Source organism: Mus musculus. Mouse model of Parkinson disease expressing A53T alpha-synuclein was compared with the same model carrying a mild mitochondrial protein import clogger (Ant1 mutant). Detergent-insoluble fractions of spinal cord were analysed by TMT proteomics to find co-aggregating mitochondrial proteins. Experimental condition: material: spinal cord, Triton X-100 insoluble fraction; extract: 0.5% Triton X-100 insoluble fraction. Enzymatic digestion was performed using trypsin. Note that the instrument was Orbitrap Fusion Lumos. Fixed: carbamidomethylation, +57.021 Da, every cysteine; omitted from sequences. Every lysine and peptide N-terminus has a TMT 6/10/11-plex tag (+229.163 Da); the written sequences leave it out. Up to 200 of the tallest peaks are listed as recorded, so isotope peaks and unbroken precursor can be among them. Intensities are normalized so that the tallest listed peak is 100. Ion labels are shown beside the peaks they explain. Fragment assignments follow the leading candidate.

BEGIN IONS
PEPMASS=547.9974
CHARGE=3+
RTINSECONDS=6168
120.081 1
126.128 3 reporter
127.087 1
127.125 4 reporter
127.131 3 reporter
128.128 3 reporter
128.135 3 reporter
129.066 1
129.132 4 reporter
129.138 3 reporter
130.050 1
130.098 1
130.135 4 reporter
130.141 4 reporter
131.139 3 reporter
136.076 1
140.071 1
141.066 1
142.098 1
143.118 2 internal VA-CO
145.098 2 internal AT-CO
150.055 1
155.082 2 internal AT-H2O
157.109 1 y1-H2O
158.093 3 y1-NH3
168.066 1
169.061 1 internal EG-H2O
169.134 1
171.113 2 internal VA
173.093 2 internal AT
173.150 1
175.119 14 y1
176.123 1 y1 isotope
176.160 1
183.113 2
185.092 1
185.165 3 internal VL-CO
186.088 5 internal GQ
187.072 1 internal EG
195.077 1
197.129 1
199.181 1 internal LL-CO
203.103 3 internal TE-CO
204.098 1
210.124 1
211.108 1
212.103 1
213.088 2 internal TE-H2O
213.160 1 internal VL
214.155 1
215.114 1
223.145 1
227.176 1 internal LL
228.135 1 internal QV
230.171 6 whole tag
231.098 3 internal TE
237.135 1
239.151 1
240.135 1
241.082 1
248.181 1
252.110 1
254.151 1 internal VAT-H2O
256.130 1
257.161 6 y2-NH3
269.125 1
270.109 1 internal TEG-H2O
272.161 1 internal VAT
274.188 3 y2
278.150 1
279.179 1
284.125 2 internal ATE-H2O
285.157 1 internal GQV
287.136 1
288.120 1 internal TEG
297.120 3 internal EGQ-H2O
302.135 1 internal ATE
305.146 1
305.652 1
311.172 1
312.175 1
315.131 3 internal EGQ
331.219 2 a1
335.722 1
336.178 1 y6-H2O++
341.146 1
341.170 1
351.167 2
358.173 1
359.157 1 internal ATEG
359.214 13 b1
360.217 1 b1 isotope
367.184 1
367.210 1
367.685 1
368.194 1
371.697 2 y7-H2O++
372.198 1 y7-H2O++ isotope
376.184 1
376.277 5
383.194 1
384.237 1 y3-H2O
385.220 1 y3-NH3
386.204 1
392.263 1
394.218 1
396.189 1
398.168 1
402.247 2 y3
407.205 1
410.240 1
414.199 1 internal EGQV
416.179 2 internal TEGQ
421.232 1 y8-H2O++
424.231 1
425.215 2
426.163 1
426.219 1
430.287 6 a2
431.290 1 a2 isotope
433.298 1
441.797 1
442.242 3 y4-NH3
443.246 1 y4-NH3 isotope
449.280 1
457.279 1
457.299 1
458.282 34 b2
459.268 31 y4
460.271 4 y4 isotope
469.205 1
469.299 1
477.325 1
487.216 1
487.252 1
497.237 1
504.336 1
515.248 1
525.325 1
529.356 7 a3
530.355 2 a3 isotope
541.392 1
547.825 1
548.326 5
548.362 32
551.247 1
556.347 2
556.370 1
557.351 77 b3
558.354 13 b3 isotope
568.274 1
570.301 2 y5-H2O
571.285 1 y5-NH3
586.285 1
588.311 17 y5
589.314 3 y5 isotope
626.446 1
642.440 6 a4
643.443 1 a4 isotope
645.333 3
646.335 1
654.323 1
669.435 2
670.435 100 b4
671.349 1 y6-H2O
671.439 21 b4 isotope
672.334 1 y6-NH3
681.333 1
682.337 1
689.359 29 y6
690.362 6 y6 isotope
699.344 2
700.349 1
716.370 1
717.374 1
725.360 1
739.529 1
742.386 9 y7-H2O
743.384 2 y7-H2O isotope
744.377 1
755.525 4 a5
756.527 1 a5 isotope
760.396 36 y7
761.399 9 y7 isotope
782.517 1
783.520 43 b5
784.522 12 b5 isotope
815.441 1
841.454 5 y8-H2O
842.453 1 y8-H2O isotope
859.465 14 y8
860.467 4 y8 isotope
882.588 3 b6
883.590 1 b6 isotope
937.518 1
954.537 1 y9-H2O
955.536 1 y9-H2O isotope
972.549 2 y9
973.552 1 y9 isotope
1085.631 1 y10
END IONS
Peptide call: EVVLLVATEGQVR (0.99)
PTMs: only the fixed ones
Monoisotopic mass: 1640.9664 Da
Mass error: +2.4 ppm
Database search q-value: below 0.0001
Protein match: Aggrecan core protein (Acan, Q61282)
Position in protein: 83-95
Protein's organism: Mus musculus